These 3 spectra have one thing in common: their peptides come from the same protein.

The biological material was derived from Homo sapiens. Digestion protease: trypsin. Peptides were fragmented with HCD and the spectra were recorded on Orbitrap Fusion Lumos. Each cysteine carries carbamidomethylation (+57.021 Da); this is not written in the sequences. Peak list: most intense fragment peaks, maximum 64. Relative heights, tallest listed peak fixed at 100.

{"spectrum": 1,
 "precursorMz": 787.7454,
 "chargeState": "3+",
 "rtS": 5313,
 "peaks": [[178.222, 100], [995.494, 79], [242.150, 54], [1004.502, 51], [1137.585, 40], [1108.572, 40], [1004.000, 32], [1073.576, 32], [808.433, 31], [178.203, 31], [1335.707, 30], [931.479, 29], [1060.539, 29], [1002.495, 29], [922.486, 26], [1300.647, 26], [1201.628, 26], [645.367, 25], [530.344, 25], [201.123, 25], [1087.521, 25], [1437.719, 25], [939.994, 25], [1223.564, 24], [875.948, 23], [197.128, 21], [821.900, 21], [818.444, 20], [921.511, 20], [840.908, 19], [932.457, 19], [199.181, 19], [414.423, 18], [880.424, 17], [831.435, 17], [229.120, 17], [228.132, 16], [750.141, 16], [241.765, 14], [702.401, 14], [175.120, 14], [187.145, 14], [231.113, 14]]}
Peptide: AGLLQQALEHYTDLYDIK[GG]R (confident, 99%)
Annotated peaks: 175.120 (y1), 530.344 (y3), 645.367 (y4), 808.433 (y5), 921.511 (y6), 1137.585 (y8), 1300.647 (y9), 1437.719 (y10), 875.948 (y13++), 1004.000 (y15++), 1060.539 (y16++), 242.150 (b3), 995.494 (y15-NH3++), 1108.572 (y17-NH3++), 1004.502 (y15++ 13C)

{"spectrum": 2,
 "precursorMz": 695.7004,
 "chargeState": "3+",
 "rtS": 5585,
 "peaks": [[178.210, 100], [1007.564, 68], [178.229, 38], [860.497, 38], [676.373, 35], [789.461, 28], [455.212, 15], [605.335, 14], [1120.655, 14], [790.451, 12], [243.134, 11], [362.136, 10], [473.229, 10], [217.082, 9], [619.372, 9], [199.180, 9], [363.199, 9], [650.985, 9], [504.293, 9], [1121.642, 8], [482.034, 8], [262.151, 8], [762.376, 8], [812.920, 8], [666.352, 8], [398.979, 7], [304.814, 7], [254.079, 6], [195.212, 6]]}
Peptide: ESYIETELIFALAK[GG]TSR (confident, 99%)
Annotated peaks: 262.151 (y2), 363.199 (y3), 605.335 (y4), 676.373 (y5), 789.461 (y6), 860.497 (y7), 1007.564 (y8), 1120.655 (y9), 217.082 (b2), 362.136 (b3-H2O), 243.134 (internal IE)

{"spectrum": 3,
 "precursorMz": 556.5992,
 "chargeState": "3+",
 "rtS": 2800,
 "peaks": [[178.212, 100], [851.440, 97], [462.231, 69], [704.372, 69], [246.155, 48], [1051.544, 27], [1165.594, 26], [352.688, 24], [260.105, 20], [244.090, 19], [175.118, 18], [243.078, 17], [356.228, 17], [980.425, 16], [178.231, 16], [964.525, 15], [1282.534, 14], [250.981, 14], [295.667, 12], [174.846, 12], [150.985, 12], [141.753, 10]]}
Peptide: VCNENSLFK[GG]SEAR (confident, 99%)
Annotated peaks: 175.118 (y1), 246.155 (y2), 462.231 (y4), 704.372 (y5), 352.688 (y5++), 851.440 (y6), 964.525 (y7), 1051.544 (y8), 1165.594 (y9), 260.105 (b2), 244.090 (internal NE)

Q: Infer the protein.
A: Clathrin heavy chain 2 (CLTCL1, P53675).